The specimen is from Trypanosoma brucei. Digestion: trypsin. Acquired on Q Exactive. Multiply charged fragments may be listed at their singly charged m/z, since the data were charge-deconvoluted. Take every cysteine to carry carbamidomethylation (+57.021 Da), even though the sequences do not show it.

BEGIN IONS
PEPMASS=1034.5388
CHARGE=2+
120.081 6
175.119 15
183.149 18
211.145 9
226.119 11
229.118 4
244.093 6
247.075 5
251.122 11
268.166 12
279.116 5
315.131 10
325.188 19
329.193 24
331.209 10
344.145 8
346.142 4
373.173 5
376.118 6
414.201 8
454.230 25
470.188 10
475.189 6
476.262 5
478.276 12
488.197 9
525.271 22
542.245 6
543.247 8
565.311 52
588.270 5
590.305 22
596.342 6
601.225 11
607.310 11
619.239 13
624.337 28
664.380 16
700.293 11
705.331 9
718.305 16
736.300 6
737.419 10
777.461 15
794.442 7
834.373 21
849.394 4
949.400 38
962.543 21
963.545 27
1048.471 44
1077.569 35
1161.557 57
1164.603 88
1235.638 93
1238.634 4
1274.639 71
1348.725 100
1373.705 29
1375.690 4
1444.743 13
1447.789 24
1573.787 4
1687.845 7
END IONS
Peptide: GLPINEAVILVDEDNFPGR, near certain, 99%
Modified residues: none
Molecular formula: C92H146N24O30
Explained intensity: 42%
Bonds covered: 14 of 18
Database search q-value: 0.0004
Measured neutral mass: 2067.063 Da
Order taken from the database: G1-P3, I4-N5, P17-G18
Ion assignments: y11 (1274.64) | y10 (1161.56) | y9 (1048.47) | y8 (949.40) | y12 (1373.71) | b6 (624.34) | internal-PINE (454.23) | y3 (329.19) | y5 (590.31) | internal-PINEA (525.27) | y7 (834.37) | internal-PIN (325.19) | y1 (175.12) | y13 (1444.74) | b3 (268.17) | b6-NH3 (607.31) | internal-NEA (315.13) | y6 (705.33) | internal-NEAV (414.20) | internal-VDE (344.15) | b8 (794.44) | imm F (120.08) | a6 (596.34) | y4 (476.26) | y14 (1573.79)